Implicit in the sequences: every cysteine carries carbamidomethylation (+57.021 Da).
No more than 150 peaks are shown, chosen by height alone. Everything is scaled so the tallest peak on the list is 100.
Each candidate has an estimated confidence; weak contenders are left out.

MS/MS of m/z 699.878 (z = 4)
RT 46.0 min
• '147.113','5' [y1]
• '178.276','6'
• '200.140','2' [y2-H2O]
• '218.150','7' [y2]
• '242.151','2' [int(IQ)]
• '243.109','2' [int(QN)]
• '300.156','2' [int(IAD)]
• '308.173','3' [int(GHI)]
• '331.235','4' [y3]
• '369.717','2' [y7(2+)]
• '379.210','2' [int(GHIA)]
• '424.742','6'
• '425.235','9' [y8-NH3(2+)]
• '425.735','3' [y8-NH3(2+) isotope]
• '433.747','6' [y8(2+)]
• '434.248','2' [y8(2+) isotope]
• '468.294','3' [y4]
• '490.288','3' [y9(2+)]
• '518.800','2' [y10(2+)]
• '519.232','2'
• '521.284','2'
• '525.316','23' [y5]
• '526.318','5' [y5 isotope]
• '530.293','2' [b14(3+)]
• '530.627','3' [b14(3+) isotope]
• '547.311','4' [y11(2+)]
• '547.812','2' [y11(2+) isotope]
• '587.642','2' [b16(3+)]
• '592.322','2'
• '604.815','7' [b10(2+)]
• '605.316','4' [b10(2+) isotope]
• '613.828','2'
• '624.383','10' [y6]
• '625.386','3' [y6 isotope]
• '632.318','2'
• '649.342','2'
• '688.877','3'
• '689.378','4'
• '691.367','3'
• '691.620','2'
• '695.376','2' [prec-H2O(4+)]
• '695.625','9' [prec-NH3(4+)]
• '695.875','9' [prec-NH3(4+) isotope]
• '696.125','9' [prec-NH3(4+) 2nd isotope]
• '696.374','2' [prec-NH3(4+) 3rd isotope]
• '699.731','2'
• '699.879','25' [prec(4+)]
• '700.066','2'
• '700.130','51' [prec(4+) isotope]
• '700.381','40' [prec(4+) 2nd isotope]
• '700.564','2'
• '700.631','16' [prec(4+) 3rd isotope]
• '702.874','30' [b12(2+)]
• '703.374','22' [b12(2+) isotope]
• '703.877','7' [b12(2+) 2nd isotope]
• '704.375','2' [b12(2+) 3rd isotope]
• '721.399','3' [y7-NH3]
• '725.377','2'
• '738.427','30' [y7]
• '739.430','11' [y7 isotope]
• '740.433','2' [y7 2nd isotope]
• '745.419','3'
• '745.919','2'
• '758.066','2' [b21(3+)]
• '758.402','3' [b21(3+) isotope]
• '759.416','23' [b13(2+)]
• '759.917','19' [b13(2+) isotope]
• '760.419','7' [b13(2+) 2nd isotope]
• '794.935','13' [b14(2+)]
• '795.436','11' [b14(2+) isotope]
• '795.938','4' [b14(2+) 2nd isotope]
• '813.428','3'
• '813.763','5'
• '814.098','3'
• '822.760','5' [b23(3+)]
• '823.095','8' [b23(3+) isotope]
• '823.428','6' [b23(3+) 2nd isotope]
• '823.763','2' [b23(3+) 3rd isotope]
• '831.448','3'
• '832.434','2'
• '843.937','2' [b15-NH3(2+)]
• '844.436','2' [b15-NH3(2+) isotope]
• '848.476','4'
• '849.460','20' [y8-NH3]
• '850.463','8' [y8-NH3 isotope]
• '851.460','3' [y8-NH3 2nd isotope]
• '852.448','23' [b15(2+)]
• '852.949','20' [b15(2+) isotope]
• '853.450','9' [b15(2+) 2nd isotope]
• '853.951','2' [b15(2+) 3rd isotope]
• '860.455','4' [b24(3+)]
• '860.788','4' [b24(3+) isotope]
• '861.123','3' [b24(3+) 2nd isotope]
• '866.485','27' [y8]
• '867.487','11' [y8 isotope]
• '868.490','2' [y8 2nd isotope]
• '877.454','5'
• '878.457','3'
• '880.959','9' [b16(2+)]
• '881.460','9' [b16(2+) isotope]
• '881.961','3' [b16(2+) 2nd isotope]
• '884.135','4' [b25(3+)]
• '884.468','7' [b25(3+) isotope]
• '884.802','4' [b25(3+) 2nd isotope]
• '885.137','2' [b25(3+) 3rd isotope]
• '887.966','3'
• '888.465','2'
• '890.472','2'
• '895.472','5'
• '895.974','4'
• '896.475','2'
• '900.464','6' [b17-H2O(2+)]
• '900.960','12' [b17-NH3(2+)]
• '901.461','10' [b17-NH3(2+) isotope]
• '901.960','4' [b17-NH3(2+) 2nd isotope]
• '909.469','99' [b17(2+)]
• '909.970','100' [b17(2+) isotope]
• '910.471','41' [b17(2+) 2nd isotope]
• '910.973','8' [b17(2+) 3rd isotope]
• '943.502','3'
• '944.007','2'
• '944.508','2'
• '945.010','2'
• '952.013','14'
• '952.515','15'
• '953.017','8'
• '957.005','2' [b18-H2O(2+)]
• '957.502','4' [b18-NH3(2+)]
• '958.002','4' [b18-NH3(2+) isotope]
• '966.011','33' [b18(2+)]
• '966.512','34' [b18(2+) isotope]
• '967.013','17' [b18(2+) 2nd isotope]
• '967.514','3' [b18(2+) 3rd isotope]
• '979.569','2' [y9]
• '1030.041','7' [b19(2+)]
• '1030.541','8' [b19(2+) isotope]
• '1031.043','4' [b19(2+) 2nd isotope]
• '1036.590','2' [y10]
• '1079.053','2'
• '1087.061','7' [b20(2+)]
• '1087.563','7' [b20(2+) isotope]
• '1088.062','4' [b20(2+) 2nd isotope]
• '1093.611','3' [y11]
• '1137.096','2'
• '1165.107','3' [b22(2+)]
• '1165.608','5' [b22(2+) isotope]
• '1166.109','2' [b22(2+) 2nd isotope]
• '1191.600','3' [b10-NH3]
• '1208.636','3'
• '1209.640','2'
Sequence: (carb)-VSEYARRFGVPVIADGGIQNVGHIAK (moderate)
Precursor neutral mass: 2795.483 Da

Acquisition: Organisms in this study: Homo sapiens and Mus musculus. Sample conditions: genotype: JMJD5 catalytically dead mutant. Peptides were generated by digestion with trypsin. Instrument used: Orbitrap Fusion Lumos. Fragmentation used: HCD.